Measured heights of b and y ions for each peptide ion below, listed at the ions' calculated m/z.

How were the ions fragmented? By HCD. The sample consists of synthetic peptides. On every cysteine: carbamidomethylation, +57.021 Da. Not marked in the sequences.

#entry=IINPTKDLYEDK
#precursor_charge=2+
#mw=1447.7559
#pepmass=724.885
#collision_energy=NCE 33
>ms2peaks
	147.113;21 y1+
	227.175;71 b2+
	262.140;46 y2+
	341.218;26 b3+
	391.182;12 y3+
	438.271;1 b4+
	455.729;2 y7++
	506.253;6 y8++
	539.319;1 b5+
	554.246;22 y4+
	554.780;77 y9++
	611.801;70 y10++
	667.330;25 y5+
	668.343;24 y11++
	782.357;30 y6+
	895.525;4 b8+
	910.452;22 y7+
	1011.499;19 y8+
	1058.588;2 b9+
	1108.552;100 y9+
	1222.595;48 y10+
	1302.658;3 b11+
	1335.679;4 y11+
//

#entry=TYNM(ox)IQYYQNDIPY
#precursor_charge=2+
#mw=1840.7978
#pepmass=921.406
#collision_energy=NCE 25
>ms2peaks
	265.118;3 b2+
	279.134;100 y2+
	526.197;2 b4+
	639.281;3 b5+
	749.346;2 y6+
	767.339;6 b6+
	912.410;3 y7+
	930.403;10 b7+
	1075.473;5 y8+
	1093.466;5 b8+
	1203.532;1 y9+
	1221.525;2 b9+
	1450.594;7 b11+
	1563.678;8 b12+
//

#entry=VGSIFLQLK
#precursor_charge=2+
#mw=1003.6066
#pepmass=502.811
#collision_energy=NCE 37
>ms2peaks
	147.113;17 y1+
	157.097;53 b2+
	244.129;28 b3+
	260.197;33 y2+
	324.708;2 y5++
	357.213;1 b4+
	381.250;1 y6++
	388.255;34 y3+
	501.340;49 y4+
	648.408;100 y5+
	761.492;14 y6+
	848.524;15 y7+
	858.508;1 b8+
	905.545;41 y8+
//

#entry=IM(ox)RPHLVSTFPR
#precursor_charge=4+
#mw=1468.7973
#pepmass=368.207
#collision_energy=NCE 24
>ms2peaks
	136.589;5 y2++
	175.119;22 y1+
	210.124;2 y3++
	272.172;100 y2+
	317.513;1 b8+++
	326.173;14 b5++
	382.715;28 b6++
	419.240;8 y3+
	432.250;37 b7++
	475.766;13 b8++
	520.288;1 y4+
	526.289;8 b9++
	527.296;8 y9++
	651.340;10 b5+
	764.424;5 b6+
//

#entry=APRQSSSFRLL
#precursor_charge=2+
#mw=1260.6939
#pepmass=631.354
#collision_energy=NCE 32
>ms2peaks
	132.102;22 y1+
	169.097;7 b2+
	245.186;13 y2+
	325.198;23 b3+
	453.257;11 b4+
	509.265;100 b9++
	547.309;29 y9++
	565.807;35 b10++
	595.836;16 y10++
	627.321;9 b6+
	714.353;25 b7+
	722.420;9 y6+
	809.452;31 y7+
	861.421;21 b8+
	937.510;67 y8+
//

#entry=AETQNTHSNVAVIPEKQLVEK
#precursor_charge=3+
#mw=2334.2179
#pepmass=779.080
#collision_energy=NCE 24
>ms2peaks
	147.113;6 y1+
	201.087;7 b2+
	276.155;7 y2+
	302.135;2 b3+
	372.734;1 y6++
	375.224;2 y3+
	430.193;2 b4+
	485.782;51 y8++
	488.308;1 y4+
	492.212;2 b9++
	541.747;15 b10++
	542.324;14 y9++
	544.236;2 b5+
	577.265;44 b11++
	591.858;4 y10++
	616.366;2 y5+
	626.799;39 b12++
	627.377;3 y11++
	645.284;2 b6+
	683.341;7 b13++
	731.868;1 b14++
	733.932;1 y13++
	744.461;2 y6+
	777.448;7 y14++
	782.343;3 b7+
	845.978;8 y15++
	873.504;3 y7+
	896.502;8 y16++
	924.466;1 b17++
	953.523;11 y17++
	970.557;100 y8+
	981.008;2 b18++
	983.418;3 b9+
	1017.553;4 y18++
	1030.542;3 b19++
	1068.076;9 y19++
	1082.486;5 b10+
	1083.641;13 y9+
	1095.063;4 b20++
	1153.523;14 b11+
	1182.709;6 y10+
	1252.592;23 b12+
	1253.746;4 y11+
	1365.676;17 b13+
//

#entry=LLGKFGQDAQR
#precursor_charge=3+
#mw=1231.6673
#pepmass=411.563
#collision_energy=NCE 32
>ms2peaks
	175.119;12 y1+
	227.175;5 b2+
	303.178;4 y2+
	309.154;1 y5++
	374.215;27 y3+
	411.199;3 y7++
	475.246;15 y8++
	489.242;16 y4+
	503.757;26 y9++
	560.299;9 y10++
	617.300;9 y5+
	674.322;72 y6+
	821.390;100 y7+
	949.485;1 y8+
	1006.506;3 y9+
//

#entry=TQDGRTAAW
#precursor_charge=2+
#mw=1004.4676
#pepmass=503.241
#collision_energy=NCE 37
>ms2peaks
	205.097;33 y1+
	230.114;15 b2+
	276.134;11 y2+
	330.159;1 b6++
	345.140;2 b3+
	347.171;1 y3+
	558.263;3 b5+
	604.320;1 y5+
	659.311;4 b6+
	661.342;37 y6+
	730.348;13 b7+
	776.369;100 y7+
	801.385;17 b8+
	904.427;7 y8+
//

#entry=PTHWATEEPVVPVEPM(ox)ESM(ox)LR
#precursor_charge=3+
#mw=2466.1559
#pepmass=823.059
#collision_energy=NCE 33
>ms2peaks
	175.119;31 y1+
	288.203;24 y2+
	336.167;9 b3+
	448.204;33 y7++
	476.712;11 b8++
	522.246;22 b4+
	525.238;100 b9++
	593.283;27 b5+
	610.786;45 y10++
	624.306;6 b11++
	694.331;10 b6+
	822.902;94 y14++
	895.401;70 y7+
	952.416;70 b8+
	1024.444;20 y8+
	1148.537;45 b10+
	1220.565;45 y10+
	1247.605;30 b11+
//

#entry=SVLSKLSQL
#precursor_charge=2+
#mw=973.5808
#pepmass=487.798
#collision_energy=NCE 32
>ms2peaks
	132.102;26 y1+
	187.108;85 b2+
	260.160;7 y2+
	300.192;8 b3+
	347.193;6 y3+
	460.277;4 y4+
	588.372;20 y5+
	628.403;5 b6+
	675.404;61 y6+
	788.488;100 y7+
	843.493;5 b8+
//

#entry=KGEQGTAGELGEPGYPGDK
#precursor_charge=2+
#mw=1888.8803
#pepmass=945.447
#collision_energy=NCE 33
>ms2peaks
	147.113;4 y1+
	262.140;8 y2+
	315.166;3 b3+
	319.161;7 y3+
	416.214;100 y4+
	579.275;10 b12++
	579.277;10 y5+
	601.294;2 b6+
	636.299;2 y6+
	672.331;4 b7+
	729.353;2 b8+
	733.352;44 y7+
	858.395;8 b9+
	862.394;2 y8+
	919.416;7 y9+
	971.479;8 b10+
	1028.501;5 b11+
	1032.500;6 y10+
	1157.543;26 b12+
	1218.564;6 y12+
	1289.601;3 y13+
	1311.618;6 b14+
	1447.670;5 y15+
	1474.681;16 b15+
	1761.793;2 y18+
//

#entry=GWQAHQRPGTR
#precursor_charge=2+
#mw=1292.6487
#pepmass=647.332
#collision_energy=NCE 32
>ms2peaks
	175.119;78 y1+
	244.108;26 b2+
	372.167;25 b3+
	426.233;25 y7++
	430.241;100 y4+
	461.752;28 y8++
	525.781;55 y9++
	580.263;22 b5+
	864.422;74 b7+
//

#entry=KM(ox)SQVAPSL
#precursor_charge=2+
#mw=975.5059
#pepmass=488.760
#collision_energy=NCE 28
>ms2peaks
	132.102;8 y1+
	219.134;10 y2+
	246.118;1 b4++
	276.138;2 b2+
	295.652;4 b5++
	316.187;100 y3+
	331.171;6 b6++
	363.170;1 b3+
	379.697;3 b7++
	387.224;11 y4+
	423.213;1 b8++
	491.228;7 b4+
	590.297;24 b5+
	661.334;94 b6+
	758.387;1 b7+
	845.419;9 b8+
//

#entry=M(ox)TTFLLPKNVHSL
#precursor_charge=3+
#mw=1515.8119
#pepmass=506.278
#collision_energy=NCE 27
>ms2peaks
	110.071;17 H immonium
	132.102;6 y1+
	219.134;33 y2+
	249.090;23 b2+
	349.203;2 y6++
	350.138;1 b3+
	356.193;16 y3+
	397.730;86 y7++
	454.272;45 y8++
	497.206;4 b4+
	510.814;37 y9++
	569.304;19 y5+
	581.320;7 b10++
	584.348;52 y10++
	610.291;8 b5+
	634.872;92 y11++
	685.396;24 y12++
	697.399;10 y6+
	723.375;1 b6+
	794.452;100 y7+
	907.536;15 y8+
	1020.620;8 y9+
	1161.634;1 b10+
//